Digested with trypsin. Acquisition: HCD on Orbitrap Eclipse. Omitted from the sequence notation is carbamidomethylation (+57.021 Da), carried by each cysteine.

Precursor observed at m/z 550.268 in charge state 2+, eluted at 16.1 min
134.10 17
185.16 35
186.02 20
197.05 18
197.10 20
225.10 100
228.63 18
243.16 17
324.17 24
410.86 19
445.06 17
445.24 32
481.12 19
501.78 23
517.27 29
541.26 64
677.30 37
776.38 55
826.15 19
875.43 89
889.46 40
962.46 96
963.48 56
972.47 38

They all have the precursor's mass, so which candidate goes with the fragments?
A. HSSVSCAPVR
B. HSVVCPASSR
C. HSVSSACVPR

B. Tally of matched b and y ions: 3 for A, 7 for B and 5 for C.

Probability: 0.99
What each peak is: b2 (225.10) | y9 (962.46) | y8 (875.43) | parent-H2O^2 (541.26) | y7 (776.38) | y6 (677.30) | y5 (517.27) | b3 (324.17) | a2 (197.10)